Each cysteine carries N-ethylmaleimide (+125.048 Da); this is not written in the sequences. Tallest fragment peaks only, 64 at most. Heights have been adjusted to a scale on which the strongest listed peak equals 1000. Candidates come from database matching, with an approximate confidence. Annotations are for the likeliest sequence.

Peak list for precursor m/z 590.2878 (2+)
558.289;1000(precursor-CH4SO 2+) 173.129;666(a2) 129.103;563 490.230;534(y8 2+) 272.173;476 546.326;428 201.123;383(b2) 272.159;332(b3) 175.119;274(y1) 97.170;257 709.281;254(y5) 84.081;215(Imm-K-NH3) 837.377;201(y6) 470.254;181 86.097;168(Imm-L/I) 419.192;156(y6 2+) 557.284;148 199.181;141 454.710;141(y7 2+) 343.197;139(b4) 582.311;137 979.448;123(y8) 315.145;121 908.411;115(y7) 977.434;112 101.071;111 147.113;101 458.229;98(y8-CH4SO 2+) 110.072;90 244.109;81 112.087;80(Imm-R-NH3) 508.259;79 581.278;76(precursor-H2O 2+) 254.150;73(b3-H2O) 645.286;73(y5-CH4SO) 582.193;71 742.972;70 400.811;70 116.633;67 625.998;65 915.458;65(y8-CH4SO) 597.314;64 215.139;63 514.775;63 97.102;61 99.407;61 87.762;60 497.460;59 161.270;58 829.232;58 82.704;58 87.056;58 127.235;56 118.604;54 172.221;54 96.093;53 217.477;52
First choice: SLAAKEEM[Oxidation]ER
How sure: very strong, 99%
Modifications: oxidation on M8
Theoretical neutral mass: 1178.5601 Da
Bond coverage: 5 of 9
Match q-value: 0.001
Measured neutral mass: 1178.561 Da
Stretches of unproven order: S1-L2, E6-E9

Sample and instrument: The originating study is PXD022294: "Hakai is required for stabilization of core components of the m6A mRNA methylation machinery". Species of origin: Drosophila melanogaster. The sample: strain: S2R+; material: cells; genotype: control knockdown (lacZ dsRNA). The protease here was trypsin. Instrument = Q Exactive Plus; fragmentation = HCD.